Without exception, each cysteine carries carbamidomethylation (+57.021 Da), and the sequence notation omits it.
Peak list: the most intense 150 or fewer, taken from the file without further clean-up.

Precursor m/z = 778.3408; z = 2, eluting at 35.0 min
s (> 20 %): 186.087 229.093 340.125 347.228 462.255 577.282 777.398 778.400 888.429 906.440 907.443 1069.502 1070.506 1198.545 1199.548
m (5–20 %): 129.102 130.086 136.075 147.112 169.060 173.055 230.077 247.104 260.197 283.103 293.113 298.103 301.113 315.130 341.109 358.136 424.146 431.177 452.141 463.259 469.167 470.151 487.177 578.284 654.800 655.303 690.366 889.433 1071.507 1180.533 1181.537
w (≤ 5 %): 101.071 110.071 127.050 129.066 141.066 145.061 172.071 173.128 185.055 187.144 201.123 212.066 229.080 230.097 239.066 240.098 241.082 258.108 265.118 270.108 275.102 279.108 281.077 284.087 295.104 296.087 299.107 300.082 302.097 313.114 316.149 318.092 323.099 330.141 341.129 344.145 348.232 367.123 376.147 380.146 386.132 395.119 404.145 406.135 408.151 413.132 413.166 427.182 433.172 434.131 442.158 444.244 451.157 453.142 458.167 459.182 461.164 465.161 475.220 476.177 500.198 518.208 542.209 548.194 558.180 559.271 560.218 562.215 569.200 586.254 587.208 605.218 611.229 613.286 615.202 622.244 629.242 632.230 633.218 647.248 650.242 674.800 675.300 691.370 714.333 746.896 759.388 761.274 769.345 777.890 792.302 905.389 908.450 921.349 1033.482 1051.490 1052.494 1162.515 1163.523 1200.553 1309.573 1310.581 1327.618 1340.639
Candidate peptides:
1. GDGQEYESIDDSLK - almost certain
PTMs: none | Precursor mass error: -1.0 ppm | Explained intensity: 68% | Bonds covered: 11 of 13 | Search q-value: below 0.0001 | Neutral mass: 1554.667 Da | Order not shown by the fragments: G1-D2, E7-S8
Annotated peaks: y1 = 147.112 | y2 = 260.197 | y3 = 347.228 | y4 = 462.255 | y5 = 577.282 | y6 = 690.366 | y8 = 906.440 | y9 = 1069.502 | y10 = 1198.545 | b2 = 173.055 | b3 = 230.077 | b4 = 358.136 | b5 = 487.177 | b6 = 650.242 | y1-H2O = 129.102 | y1-NH3 = 130.086 | y4-H2O = 444.244 | y5-H2O = 559.271 | y7-H2O = 759.388 | y8-H2O = 888.429 | y9-H2O = 1051.490 | y10-H2O = 1180.533 | y11-NH3 = 1309.573 | y11-H2O++ = 654.800 | b3-H2O = 212.066 | b4-H2O = 340.125 | b4-NH3 = 341.109 | b5-H2O = 469.167 | b5-NH3 = 470.151 | b6-H2O = 632.230 | b6-NH3 = 633.218 | b7-H2O = 761.274 | a2 = 145.061 | a4 = 330.141 | a5 = 459.182 | a6 = 622.244 | internal SI-CO = 173.128 | internal GQ = 186.087 | internal SI = 201.123 | internal QE-H2O = 240.098 | internal QE = 258.108 | internal EY-CO = 265.118 | internal EY-H2O = 275.102 | internal EY = 293.113 | internal DDS-H2O = 300.082 | internal DGQ = 301.113 | internal GQE = 315.130 | internal SID = 316.149 | internal DDS = 318.092 | internal IDD = 344.145 | internal YES = 380.146 | internal SIDD = 431.177 | Imm-Q = 101.071 | Imm-Y = 136.075 | b4-H2O M+1 = 341.129 | y3 M+1 = 348.232 | y4 M+1 = 463.259 | y5 M+1 = 578.284 | y11-H2O++ M+1 = 655.303 | y6 M+1 = 691.370 | y8-H2O M+1 = 889.433 | y8 M+1 = 907.443 | y8 M+2 = 908.450 | y9-H2O M+1 = 1052.494 | y9 M+1 = 1070.506 | y9 M+2 = 1071.507 | y10-H2O M+1 = 1181.537 | y10 M+1 = 1199.548 | y10 M+2 = 1200.553 | y11-NH3 M+1 = 1310.581

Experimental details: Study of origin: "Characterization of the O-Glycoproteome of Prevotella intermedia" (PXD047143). Organism: Prevotella intermedia ATCC 25611 = DSM 20706. Experimental condition: strain: ATCC 25611. The peptides result from digestion with trypsin. Instrument for these spectra: Orbitrap Fusion Lumos.